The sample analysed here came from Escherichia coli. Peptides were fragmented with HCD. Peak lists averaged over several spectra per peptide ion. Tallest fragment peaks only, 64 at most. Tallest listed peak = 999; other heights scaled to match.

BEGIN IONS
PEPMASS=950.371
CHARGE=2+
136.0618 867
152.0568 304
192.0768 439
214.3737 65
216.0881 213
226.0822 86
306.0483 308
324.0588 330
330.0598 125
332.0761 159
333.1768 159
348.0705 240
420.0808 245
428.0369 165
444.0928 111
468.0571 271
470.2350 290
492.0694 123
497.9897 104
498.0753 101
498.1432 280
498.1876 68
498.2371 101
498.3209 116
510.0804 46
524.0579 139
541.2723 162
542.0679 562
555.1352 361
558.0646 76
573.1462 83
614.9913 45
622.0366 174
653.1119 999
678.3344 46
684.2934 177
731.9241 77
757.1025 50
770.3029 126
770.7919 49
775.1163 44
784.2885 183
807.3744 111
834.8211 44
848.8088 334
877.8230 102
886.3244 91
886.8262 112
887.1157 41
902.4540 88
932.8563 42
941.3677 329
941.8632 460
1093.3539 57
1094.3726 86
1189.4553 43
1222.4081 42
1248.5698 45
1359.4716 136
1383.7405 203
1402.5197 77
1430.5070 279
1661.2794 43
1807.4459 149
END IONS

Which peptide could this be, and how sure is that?
C(cam)AEGDC(cam)REDEHAHEGK
ID confidence: near certain

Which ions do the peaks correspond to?
333.1768 y3
470.2350 y4
541.2723 y5
678.3344 y6
807.3744 y7
684.2934 y11 2+
1093.3539 b9
1222.4081 b10
1359.4716 b11
1430.5070 b12
784.2885 b13 2+
848.8088 b14 2+
1402.5197 a12
941.3677 precursor-H2O 2+
941.8632 precursor-NH3 2+

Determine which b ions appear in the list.
b9, b10, b11, b12, b13 and b14.